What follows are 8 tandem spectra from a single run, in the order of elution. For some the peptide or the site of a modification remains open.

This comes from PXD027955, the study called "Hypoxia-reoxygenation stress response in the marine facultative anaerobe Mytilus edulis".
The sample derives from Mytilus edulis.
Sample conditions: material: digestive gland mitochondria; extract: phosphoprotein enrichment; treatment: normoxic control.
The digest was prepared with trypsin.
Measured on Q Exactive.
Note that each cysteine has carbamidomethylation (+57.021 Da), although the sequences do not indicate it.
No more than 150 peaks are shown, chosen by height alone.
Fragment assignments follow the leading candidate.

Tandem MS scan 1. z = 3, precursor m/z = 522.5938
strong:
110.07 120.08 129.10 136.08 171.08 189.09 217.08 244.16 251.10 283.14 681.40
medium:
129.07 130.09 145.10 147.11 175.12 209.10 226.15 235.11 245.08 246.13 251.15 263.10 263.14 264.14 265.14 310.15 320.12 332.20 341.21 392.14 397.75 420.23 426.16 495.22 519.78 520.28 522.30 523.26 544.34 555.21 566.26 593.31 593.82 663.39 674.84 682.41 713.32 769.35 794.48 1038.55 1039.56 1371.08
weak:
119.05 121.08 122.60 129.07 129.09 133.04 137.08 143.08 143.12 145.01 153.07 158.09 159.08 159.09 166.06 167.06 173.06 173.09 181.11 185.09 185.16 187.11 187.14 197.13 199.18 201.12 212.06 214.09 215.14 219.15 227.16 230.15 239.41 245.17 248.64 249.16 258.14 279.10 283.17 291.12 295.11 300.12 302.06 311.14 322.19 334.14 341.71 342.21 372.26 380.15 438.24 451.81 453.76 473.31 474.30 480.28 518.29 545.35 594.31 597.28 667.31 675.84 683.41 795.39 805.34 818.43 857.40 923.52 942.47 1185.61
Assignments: 147.11 [y1 +K], 244.16 [y2 +P], 372.26 [y3 +K], 473.31 [y4 +T], 544.34 [y5 +A], 681.40 [y6 +H], 341.21 [y6^2], 794.48 [y7 +I], 397.75 [y7^2], 923.52 [y8 +E], 1038.55 [y9 +D], 519.78 [y9^2], 1185.61 [y10 +F], 593.31 [y10^2], 674.84 [y11^2 +Y], 217.08 [b2 +TD], 380.15 [b3 +Y], 129.10 [y1-18], 130.09 [y1-17], 226.15 [y2-18], 663.39 [y6-18], 332.20 [y6-18^2], 189.09 [a2], 145.10 [int(AT-28)], 173.09 [int(AT)], 181.11 [int(HA-28)], 209.10 [int(HA)], 230.15 [int(TK)], 235.11 [int(FD-28)], 245.08 [int(DE)], 251.10 [int(DY-28)], 251.15 [int(IH)], 263.10 [int(FD)], 279.10 [int(DY)], 283.14 [int(YF-28)], 310.15 [int(HAT)], 311.14 [int(YF)], 322.19 [int(IHA)], 392.14 [int(FDE)], 426.16 [int(DYF)], 438.24 [int(HATK)], 495.22 [int(DEIH)], 555.21 [int(YFDE)], 110.07 [H immonium], 120.08 [F immonium], 136.08 [Y immonium], 121.08 [F immonium iso1], 137.08 [Y immonium iso1], 227.16 [y2-18 iso1], 245.17 [y2 iso1], 341.71 [y6^2 iso1], 545.35 [y5 iso1], 593.82 [y10^2 iso1], 594.31 [y10^2 iso2], 682.41 [y6 iso1], 683.41 [y6 iso2], 1039.56 [y9 iso1]
Leading candidate: TDYFDEIHATKPK isolated at M+1 (confident)
Source protein: Uncharacterized protein (MEDL_23674, A0A8S3RLN8)
Organism: Mytilus edulis
Neutral mass: 1564.760 Da (M+1 peak)

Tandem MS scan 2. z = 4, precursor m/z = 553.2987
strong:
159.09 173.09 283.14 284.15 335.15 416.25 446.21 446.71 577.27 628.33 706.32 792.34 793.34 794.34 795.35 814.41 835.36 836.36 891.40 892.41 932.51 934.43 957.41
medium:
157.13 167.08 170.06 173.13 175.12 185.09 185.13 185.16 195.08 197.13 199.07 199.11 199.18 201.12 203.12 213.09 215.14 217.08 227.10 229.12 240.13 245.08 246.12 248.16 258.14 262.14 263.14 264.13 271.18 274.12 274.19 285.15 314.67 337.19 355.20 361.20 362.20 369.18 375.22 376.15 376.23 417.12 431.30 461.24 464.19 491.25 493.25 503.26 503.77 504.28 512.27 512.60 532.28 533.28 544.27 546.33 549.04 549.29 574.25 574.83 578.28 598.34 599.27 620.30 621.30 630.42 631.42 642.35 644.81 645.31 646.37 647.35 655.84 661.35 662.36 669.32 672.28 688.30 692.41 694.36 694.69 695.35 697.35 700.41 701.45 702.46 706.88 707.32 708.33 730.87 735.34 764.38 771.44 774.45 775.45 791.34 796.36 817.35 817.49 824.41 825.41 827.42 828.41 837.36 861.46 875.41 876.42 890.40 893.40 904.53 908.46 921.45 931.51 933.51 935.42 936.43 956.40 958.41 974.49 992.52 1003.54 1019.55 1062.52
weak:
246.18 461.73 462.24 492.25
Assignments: 175.12 [y1 +R], 335.15 [y2 +C], 464.19 [y3 +E], 577.27 [y4 +I], 706.32 [y5 +E], 835.36 [y6 +E], 934.43 [y7 +V], 1062.52 [y8 +K], 644.81 [y10^2 +PE], 694.36 [y17^3], 688.30 [y5-18], 817.35 [y6-18], 904.53 [b8-17], 578.28 [y4 iso1], 645.31 [y10^2 iso1], 707.32 [y5 iso1], 708.33 [y5 iso2], 836.36 [y6 iso1], 837.36 [y6 iso2], 935.42 [y7 iso1], 936.43 [y7 iso2]
Leading candidate: KLDRPPLTPEKVEEIECR isolated at M+1 (confident)
Source protein: Uncharacterized protein (MEDL_52390, A0A8S3U9A4)
Organism: Mytilus edulis
Neutral mass: 2209.166 Da (M+1 peak)

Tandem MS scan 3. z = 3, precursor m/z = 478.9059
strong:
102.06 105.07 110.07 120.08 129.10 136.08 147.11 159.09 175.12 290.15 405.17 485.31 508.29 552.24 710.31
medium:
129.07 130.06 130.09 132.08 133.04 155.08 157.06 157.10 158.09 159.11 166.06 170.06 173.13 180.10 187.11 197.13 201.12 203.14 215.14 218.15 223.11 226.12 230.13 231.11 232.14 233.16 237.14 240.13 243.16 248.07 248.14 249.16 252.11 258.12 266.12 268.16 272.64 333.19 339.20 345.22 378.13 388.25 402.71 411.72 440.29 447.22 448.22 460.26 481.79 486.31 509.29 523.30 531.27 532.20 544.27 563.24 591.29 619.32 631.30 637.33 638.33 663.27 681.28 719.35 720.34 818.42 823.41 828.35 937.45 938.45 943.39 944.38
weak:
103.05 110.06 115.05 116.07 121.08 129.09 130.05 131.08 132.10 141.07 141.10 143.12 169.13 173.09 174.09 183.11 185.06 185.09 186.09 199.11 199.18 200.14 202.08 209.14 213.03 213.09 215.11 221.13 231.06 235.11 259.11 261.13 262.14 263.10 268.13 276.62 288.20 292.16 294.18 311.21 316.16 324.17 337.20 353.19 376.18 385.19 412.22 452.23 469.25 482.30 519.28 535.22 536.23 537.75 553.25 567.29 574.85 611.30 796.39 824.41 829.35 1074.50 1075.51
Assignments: 175.12 [y1 +R], 232.14 [y2 +G], 345.22 [y3 +L], 508.29 [y4 +Y], 637.33 [y5 +E], 823.41 [y6 +W], 937.45 [y7 +N], 1074.50 [y8 +H], 537.75 [y8^2], 261.13 [b2 +LM[+15.9949]], 611.30 [b5 +VHN], 158.09 [y1-17], 215.11 [y2-17], 619.32 [y5-18], 197.13 [b2-64], 536.23 [b8-18^2], 102.06 [E immonium], 110.07 [H immonium], 136.08 [Y immonium], 159.09 [W immonium], 509.29 [y4 iso1], 824.41 [y6 iso1], 938.45 [y7 iso1], 1075.51 [y8 iso1]
Leading candidate: LM[+15.9949]VHNWEYLGR isolated at M+1 (confident)
Source protein: V-type proton ATPase subunit H (MEDL_20398, A0A8S3RBV9)
Organism: Mytilus edulis
Neutral mass: 1433.696 Da (M+1 peak)

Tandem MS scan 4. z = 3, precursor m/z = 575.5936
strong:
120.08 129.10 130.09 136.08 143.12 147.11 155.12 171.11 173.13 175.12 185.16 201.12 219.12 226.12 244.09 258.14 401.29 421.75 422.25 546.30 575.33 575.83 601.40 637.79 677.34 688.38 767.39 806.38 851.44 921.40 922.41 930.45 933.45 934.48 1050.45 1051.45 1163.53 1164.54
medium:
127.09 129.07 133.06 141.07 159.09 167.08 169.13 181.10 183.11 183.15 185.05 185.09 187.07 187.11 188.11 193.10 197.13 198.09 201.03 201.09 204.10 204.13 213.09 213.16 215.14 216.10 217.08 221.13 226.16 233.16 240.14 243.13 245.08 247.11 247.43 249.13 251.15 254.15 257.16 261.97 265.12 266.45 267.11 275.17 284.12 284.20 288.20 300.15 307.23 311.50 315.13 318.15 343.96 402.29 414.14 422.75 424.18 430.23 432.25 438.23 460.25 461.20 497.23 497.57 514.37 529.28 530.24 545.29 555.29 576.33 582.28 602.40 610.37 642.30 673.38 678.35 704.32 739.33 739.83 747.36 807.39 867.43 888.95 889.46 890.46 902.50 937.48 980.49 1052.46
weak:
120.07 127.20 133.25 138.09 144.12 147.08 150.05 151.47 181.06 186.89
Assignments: 175.12 [y1 +R], 432.25 [y3 +KE], 546.30 [y4 +N], 677.34 [y5 +M], 806.38 [y6 +E], 921.40 [y7 +D], 461.20 [y7^2], 1050.45 [y8 +E], 1163.53 [y9 +L], 582.28 [y9^2], 739.33 [y12^2 +ADQ], 247.11 [b2 +M[+15.9949]V], 318.15 [b3 +A], 529.28 [y4-17], 637.79 [y10-17^2], 183.11 [b2-64], 254.15 [b3-64], 497.23 [b5-64], 219.12 [a2], 315.13 [int(ADQ)], 678.35 [y5 iso1], 739.83 [y12^2 iso1], 807.39 [y6 iso1], 922.41 [y7 iso1], 1051.45 [y8 iso1], 1052.46 [y8 iso2], 1164.54 [y9 iso1]
Leading candidate: M[+15.9949]VADQLEDEMNKER isolated at M+1 (confident)
Neutral mass: 1723.759 Da (M+1 peak)

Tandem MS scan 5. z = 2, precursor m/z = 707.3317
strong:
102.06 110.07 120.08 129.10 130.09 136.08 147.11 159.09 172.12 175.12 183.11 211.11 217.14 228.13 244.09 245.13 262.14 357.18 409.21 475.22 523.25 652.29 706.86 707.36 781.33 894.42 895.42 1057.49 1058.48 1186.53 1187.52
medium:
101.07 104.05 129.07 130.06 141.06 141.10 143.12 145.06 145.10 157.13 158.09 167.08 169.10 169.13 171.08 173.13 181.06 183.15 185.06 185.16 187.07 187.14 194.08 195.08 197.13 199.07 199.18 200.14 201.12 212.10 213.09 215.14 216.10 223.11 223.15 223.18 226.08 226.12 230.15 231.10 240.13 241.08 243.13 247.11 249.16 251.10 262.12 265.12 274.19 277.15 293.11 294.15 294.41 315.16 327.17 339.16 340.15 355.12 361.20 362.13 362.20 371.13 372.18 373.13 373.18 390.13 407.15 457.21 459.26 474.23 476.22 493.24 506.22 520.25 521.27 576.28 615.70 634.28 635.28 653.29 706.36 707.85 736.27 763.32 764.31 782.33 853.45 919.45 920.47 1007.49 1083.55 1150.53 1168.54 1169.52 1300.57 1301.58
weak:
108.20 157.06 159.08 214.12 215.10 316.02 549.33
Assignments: 147.11 [y1 +K], 262.14 [y2 +D], 409.21 [y3 +F], 523.25 [y4 +N], 652.29 [y5 +E], 781.33 [y6 +E], 894.42 [y7 +L], 1057.49 [y8 +Y], 1186.53 [y9 +E], 1300.57 [y10 +N], 228.13 [b2 +LN], 357.18 [b3 +E], 520.25 [b4 +Y], 129.10 [y1-18], 130.09 [y1-17], 506.22 [y4-17], 634.28 [y5-18], 635.28 [y5-17], 763.32 [y6-18], 1169.52 [y9-17], 211.11 [b2-17], 339.16 [b3-18], 340.15 [b3-17], 200.14 [a2], 215.14 [int(LE-28)], 216.10 [int(NE-28)], 226.08 [int(NE-18)], 243.13 [int(LE)], 244.09 [int(NE)], 249.16 [int(YL-28)], 262.12 [int(NF)], 265.12 [int(EY-28)], 277.15 [int(YL)], 293.11 [int(EY)], 355.12 [int(EEN-18)], 372.18 [int(LEE)], 373.13 [int(EEN)], 407.15 [int(NEY)], 102.06 [E immonium], 120.08 [F immonium], 136.08 [Y immonium], 653.29 [y5 iso1], 782.33 [y6 iso1], 895.42 [y7 iso1], 1058.48 [y8 iso1]
Leading candidate: LNEYLEENFDK (likely)
Neutral mass: 1412.649 Da

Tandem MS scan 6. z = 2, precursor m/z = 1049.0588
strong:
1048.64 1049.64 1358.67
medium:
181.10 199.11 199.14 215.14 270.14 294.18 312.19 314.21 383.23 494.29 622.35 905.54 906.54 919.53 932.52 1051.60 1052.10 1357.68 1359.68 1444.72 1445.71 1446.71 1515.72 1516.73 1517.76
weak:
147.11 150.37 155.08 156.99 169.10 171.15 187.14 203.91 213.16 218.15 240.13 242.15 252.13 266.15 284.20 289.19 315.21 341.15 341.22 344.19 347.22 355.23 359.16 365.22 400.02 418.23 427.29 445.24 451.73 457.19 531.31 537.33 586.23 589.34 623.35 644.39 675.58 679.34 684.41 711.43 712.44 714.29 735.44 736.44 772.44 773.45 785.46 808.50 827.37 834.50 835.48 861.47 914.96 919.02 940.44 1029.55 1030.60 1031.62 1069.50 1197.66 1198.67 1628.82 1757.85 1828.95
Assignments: 147.11 [y1 +K], 218.15 [y2 +A], 289.19 [y3 +A], 418.23 [y4 +E], 531.31 [y5 +I], 644.39 [y6 +L], 772.44 [y7 +Q], 1029.55 [y9 +QE], 1357.68 [y12 +PAC], 679.34 [y12^2], 1444.72 [y13 +S], 1515.72 [y14 +A], 1628.82 [y15 +I], 199.14 [b2 +VV], 171.15 [a2], 773.45 [y7 iso1], 1358.67 [y12 iso1], 1359.68 [y12 iso2], 1445.71 [y13 iso1], 1446.71 [y13 iso2], 1516.73 [y14 iso1]
Leading candidate: VVAPTIASPACQEQLIEAAK isolated at M+1 (confident)
Source protein: TLN (MEDL_3174, A0A8S3Q0V7)
Organism: Mytilus edulis
Neutral mass: 2096.103 Da (M+1 peak)

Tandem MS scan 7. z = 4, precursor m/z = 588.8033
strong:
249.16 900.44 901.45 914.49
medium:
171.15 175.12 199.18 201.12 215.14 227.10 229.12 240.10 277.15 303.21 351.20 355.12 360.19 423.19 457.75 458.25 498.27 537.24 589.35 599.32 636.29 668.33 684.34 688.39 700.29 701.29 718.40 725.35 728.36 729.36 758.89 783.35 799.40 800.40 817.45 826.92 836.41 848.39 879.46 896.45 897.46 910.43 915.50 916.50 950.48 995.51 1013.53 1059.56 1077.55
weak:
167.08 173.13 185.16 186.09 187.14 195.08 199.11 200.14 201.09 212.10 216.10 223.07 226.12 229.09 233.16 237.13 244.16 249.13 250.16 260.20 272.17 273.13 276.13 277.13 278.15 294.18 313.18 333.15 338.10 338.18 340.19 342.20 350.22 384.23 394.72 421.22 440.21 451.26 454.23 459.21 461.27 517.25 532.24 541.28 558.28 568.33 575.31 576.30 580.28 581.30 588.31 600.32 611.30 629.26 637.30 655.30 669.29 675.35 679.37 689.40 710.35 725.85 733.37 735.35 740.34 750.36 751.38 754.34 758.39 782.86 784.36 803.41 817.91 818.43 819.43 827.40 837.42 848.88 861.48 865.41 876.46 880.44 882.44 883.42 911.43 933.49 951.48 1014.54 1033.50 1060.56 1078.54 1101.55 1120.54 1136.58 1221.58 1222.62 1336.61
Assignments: 260.20 [y2 +IK], 461.27 [y4 +NS], 575.31 [y5 +N], 688.39 [y6 +L], 817.45 [y7 +E], 914.49 [y8 +P], 457.75 [y8^2], 1077.55 [y9 +Y], 758.39 [y13^2], 826.92 [y14^2 +H], 876.46 [y15^2 +V], 1136.58 [b10], 735.35 [b19^3], 558.28 [y5-17], 1059.56 [y9-18], 817.91 [y14-18^2], 240.10 [b2-18], 355.12 [b3-18], 710.35 [b12-17^2], 588.31 [precursor^4], 458.25 [y8^2 iso1], 689.40 [y6 iso1], 758.89 [y13^2 iso1], 915.50 [y8 iso1], 916.50 [y8 iso2], 1060.56 [y9-18 iso1]
Leading candidate: EQDIIVHTLSHYPELNNSIK isolated at M+2 (likely) / EQ[+0.9840]DIIVHTLSHYPELNNSIK isolated at M+1 (unlikely)
Neutral mass: 2351.184 Da (M+2 peak)

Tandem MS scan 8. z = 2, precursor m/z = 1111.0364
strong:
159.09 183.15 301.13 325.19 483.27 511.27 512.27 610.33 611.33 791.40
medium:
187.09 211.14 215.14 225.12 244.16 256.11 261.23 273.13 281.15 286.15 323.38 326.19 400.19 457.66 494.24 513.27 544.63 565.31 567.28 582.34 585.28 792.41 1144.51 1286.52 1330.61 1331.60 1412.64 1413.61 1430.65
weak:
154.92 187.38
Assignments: 281.15 [y2 +VY], 791.40 [y6], 585.28 [b5], 1144.51 [b10], 1330.61 [b11 +W], 225.12 [b2-18], 567.28 [b5-18], 1412.64 [b12-17], 215.14 [a2], 325.19 [int(PIN)], 400.19 [int(NWV)], 511.27 [int(QWVP)], 610.33 [int(PINWV)], 159.09 [W immonium], 326.19 [int(PIN) iso1], 512.27 [int(QWVP) iso1], 513.27 [int(QWVP) iso2], 611.33 [int(PINWV) iso1], 1331.60 [b11 iso1]
Leading candidate: ELDNLSSEQQWVPINWVY isolated at M+1 (probable)
Source protein: MAGUK p55 subfamily member 6,MAGUK p55 subfamily member 2 (MEDL_13447, A0A8S3QQ05)
Organism: Mytilus edulis
Neutral mass: 2220.058 Da (M+1 peak)